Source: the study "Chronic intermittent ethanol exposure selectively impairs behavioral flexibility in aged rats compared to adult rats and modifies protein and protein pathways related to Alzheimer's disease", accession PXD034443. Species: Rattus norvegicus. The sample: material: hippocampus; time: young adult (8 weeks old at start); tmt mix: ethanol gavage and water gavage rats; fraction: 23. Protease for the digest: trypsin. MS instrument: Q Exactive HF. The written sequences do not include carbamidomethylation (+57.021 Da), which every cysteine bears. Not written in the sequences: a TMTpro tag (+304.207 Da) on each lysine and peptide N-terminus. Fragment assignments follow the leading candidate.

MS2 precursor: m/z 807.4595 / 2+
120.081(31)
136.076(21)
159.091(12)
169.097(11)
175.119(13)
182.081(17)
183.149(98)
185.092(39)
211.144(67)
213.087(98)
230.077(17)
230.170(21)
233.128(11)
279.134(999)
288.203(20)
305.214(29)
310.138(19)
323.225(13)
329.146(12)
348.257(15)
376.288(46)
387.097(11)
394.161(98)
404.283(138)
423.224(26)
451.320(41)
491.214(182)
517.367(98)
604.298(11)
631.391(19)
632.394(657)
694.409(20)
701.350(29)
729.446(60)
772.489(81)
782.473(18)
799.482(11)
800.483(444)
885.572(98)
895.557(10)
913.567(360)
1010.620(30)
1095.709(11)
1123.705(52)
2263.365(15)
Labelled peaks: 182.081 [y1 +Y] | 279.134 [y2 +P] | 394.161 [y3 +D] | 491.214 [y4 +P] | 604.298 [y5 +I] | 701.350 [y6 +P] | 404.283 [b1 +V] | 517.367 [b2 +L] | 632.394 [b3 +D] | 729.446 [b4 +P] | 800.483 [b5 +A] | 913.567 [b6 +I] | 1010.620 [b7 +P] | 1123.705 [b8 +I] | 782.473 [b5-H2O] | 895.557 [b6-H2O] | 376.288 [a1] | 772.489 [a5] | 885.572 [a6] | 1095.709 [a8] | 169.097 [PA internal] | 183.149 [IP-CO internal] | 185.092 [DP-CO internal] | 211.144 [IP internal] | 213.087 [DP internal] | 310.138 [PDP internal] | 423.224 [PIPD internal] | 136.076 [Y immonium] | 305.214 [whole tag]
Best match: VLDPAIPIPDPY
Estimated probability: 0.99
Modifications: only the fixed ones
Elemental formula: C71[13C]7H121N13[15N]2O21
Monoisotopic mass: 1612.9037 Da
Precursor mass error: +0.5 ppm
Bonds covered: 11 of 11
Protein: Laminin subunit beta-2 (Lamb2, P15800)
Precursor neutral mass: 1612.904 Da